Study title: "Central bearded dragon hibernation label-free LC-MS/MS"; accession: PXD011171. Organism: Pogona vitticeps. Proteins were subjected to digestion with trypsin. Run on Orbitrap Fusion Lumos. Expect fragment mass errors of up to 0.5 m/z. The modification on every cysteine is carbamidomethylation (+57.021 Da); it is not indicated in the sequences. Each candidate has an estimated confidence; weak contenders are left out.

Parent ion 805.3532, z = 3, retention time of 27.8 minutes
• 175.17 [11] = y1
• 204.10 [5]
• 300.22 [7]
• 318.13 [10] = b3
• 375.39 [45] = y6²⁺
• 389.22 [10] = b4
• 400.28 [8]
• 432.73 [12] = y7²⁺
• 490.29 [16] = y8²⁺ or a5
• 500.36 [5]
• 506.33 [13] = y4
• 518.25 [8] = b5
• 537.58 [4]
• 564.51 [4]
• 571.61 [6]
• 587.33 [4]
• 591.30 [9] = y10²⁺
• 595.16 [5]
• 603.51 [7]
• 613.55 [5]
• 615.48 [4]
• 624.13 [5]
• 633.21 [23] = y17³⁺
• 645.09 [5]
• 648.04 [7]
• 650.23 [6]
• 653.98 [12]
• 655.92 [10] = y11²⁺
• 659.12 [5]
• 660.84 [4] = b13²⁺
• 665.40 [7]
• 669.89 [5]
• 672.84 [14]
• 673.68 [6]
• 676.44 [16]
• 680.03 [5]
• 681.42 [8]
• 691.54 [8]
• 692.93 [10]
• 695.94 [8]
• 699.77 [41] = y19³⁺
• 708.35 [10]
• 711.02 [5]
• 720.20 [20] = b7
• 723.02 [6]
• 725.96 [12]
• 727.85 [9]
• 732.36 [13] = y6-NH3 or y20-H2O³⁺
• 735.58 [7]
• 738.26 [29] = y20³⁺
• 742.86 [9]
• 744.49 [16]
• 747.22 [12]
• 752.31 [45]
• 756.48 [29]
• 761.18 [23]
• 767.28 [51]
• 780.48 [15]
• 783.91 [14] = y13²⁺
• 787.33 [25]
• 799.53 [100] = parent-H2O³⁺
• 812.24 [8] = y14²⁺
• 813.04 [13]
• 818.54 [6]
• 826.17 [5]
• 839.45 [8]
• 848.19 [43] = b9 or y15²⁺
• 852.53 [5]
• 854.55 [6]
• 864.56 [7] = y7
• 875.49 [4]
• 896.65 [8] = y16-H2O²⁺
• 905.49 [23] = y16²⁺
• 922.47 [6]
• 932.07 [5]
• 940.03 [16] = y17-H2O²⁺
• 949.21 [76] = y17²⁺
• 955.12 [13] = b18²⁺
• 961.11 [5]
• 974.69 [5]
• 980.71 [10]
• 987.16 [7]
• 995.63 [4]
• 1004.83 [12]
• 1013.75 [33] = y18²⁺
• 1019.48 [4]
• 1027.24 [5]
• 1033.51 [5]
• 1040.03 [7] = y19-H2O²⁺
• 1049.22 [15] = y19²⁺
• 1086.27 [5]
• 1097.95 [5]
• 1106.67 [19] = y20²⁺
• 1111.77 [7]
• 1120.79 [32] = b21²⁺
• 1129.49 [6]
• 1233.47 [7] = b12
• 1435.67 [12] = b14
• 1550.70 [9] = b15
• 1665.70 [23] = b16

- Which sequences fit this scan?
  1. DSDAESDAGKKESDDDSRPPHR 99%

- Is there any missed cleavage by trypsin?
  Missed cleavages: 2; C-terminal to K10 and K11.

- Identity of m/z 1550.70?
  m/z 1550.70 corresponds to b15, i.e. the first 15 residues (DSDAESDAGKKESDD), charge 1+.

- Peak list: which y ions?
  y1, y4, y6, y7, y10, y11, y13, y14, y16, y17, y18, y19 and y20.

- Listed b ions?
  b3, b4, b5, b7, b12, b13, b14, b15, b16, b18 and b21.